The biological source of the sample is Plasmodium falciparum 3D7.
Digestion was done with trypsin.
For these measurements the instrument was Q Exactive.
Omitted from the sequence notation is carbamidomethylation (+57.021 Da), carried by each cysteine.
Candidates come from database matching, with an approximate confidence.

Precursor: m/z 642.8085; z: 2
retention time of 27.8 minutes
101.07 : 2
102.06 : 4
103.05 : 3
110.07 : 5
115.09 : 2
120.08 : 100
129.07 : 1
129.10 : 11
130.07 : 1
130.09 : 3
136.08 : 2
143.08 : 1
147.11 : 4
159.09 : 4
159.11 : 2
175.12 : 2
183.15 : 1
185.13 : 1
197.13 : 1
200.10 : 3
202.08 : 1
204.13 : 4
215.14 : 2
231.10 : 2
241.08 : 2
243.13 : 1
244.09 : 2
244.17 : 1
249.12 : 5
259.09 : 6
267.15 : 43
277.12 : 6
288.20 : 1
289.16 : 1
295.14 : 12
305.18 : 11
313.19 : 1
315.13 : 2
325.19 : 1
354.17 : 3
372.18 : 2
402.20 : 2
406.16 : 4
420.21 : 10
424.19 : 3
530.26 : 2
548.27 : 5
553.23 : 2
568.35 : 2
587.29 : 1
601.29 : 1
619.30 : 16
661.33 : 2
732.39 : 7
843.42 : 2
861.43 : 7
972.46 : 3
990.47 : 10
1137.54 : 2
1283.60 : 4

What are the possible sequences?
FFEEIAQDTGK, 0.99

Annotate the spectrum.
  101.07 immonium Q
  102.06 immonium E
  120.08 immonium F
  129.10 y1-H2O
  130.09 y1-NH3
  147.11 y1
  185.13 internal-IA
  200.10 internal-AQ
  204.13 y2
  215.14 internal-EI-CO
  231.10 internal-EE-CO
  241.08 internal-EE-H2O
  243.13 internal-EI
  244.09 internal-QD
  249.12 internal-FE-CO
  259.09 internal-EE
  267.15 a2
  277.12 internal-FE
  295.14 b2
  305.18 y3
  313.19 internal-IAQ
  315.13 internal-AQD
  354.17 internal-EEI-H2O
  372.18 internal-EEI
  402.20 y4-H2O
  406.16 internal-FEE
  420.21 y4
  424.19 b3
  530.26 y5-H2O
  548.27 y5
  553.23 b4
  601.29 y6-H2O
  619.30 y6
  732.39 y7
  843.42 y8-H2O
  861.43 y8
  972.46 y9-H2O
  990.47 y9
  1137.54 y10

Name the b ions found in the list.
b2, b3 and b4.